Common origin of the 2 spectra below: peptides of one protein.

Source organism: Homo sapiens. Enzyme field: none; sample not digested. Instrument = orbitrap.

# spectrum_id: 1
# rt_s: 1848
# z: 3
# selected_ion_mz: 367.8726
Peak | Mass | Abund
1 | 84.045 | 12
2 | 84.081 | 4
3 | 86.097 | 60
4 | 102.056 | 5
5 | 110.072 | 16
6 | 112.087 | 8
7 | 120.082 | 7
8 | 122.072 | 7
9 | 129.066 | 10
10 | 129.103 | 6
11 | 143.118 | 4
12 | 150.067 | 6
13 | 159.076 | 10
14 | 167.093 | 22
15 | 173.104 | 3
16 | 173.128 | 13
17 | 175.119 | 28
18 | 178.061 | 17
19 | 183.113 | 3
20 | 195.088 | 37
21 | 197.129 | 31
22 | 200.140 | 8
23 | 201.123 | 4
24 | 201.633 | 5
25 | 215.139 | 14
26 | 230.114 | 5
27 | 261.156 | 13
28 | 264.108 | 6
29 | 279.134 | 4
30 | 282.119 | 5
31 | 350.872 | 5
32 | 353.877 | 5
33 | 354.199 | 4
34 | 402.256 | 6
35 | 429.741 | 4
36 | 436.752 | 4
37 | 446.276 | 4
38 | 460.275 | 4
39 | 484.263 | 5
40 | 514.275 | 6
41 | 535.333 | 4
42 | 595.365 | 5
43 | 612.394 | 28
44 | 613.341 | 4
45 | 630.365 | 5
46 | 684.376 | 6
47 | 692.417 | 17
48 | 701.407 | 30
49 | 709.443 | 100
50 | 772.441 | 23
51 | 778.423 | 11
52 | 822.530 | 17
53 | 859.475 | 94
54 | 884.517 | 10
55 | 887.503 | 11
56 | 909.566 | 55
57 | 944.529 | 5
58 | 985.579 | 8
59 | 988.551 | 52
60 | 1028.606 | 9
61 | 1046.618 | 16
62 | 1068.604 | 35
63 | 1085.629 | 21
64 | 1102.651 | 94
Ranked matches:
1. EISAAVERAR [confident, 99%]
Fragment assignments: {"175.119": "y1", "402.256": "y3", "201.633": "y3^2", "630.365": "y5", "701.407": "y6", "772.441": "y7", "859.475": "y8", "514.275": "y4-NH3", "613.341": "y5-NH3", "684.376": "y6-NH3", "102.056": "a1", "215.139": "a2", "230.114": "int(SAA)", "84.045": "imm(E-H2O)", "86.097": "imm(L/I)", "112.087": "imm(R-NH3)"}
Likely also present: GHSLPPIARR (3+), giving b2 195.088, b3 282.119, y5 612.394, y6 709.443, y7 822.530, y8 909.566, y9 1046.618

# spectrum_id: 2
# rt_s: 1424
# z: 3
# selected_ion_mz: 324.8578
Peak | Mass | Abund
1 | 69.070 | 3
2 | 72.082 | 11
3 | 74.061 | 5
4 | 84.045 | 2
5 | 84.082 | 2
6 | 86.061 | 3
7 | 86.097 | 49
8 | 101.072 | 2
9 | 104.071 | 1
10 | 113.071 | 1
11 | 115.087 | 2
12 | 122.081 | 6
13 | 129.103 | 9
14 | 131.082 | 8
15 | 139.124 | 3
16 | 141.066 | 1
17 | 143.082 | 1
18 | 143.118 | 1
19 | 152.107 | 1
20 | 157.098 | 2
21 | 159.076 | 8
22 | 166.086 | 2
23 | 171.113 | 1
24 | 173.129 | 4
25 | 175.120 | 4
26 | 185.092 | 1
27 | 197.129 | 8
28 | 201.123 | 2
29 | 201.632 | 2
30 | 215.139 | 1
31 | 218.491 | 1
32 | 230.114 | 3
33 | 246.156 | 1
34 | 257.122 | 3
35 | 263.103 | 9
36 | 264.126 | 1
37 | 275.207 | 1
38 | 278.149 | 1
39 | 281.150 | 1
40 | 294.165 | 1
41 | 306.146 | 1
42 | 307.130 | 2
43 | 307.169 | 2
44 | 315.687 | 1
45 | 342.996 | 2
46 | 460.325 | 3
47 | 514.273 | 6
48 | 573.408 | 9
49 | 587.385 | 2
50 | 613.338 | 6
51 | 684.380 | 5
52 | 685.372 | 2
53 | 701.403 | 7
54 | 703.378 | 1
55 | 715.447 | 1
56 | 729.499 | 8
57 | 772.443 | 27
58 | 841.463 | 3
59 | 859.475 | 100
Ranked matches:
1. ISAAVERAR [confident, 99%]
Fragment assignments: {"175.120": "y1", "246.156": "y2", "201.632": "y3^2", "315.687": "y5^2", "701.403": "y6", "772.443": "y7", "859.475": "y8", "201.123": "b2", "514.273": "y4-NH3", "613.338": "y5-NH3", "684.380": "y6-NH3", "841.463": "y8-H2O", "173.129": "a2", "115.087": "int(AA-CO)", "131.082": "int(SA-CO)", "141.066": "int(SA-H2O)", "143.082": "int(AA)", "143.118": "int(AV-CO)", "159.076": "int(SA)", "171.113": "int(AV)", "230.114": "int(SAA)", "72.082": "imm(V)", "84.045": "imm(E-H2O)", "86.097": "imm(L/I)"}

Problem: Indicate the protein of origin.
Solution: Protein PRRC2C (PRRC2C, Q9Y520).